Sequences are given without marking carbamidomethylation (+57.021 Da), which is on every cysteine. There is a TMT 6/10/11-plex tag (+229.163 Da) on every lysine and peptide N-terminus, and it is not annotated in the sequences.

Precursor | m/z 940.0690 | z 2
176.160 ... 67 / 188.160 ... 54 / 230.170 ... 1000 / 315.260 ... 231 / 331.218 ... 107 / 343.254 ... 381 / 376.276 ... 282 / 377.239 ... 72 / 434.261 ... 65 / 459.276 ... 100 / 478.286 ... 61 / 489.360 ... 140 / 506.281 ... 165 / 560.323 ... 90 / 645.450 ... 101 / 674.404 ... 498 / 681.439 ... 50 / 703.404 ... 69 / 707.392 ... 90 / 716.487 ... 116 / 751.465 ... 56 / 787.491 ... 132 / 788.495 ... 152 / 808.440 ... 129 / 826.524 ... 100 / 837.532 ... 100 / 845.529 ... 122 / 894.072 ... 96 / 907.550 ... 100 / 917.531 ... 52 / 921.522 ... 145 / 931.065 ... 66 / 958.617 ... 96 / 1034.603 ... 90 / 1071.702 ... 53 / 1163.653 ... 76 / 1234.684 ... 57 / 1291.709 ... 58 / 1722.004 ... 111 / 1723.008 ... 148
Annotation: 376.28 = y1 +K, 489.36 = y2 +L, 645.45 = y4 +GV, 716.49 = y5 +A, 845.53 = y6 +E, 958.62 = y7 +I, 1071.70 = y8 +L, 331.22 = b1 +T, 459.28 = b2 +Q, 560.32 = b3 +T, 707.39 = b4 +F, 808.44 = b5 +T, 921.52 = b6 +L, 1034.60 = b7 +I, 1163.65 = b8 +E, 1234.68 = b9 +A, 1291.71 = b10 +G, 931.07 = prec-H2O^2, 230.17 = cleaved tag
Best match: TQTFTLIEAGVLK
P(correct): 99%
Modifications: only the fixed ones; Mass error: +0.1 ppm; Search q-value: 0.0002; Residues whose order the peaks leave open: none

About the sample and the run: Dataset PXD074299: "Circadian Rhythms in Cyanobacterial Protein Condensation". Sample species: Synechococcus elongatus PCC 7942 = FACHB-805. Experimental condition: strain: PCC 7942; time: dusk; extract: insoluble pellet fraction. Peptides were produced with trypsin as the protease. The instrument was Orbitrap Fusion Lumos, and the fragmentation method was HCD.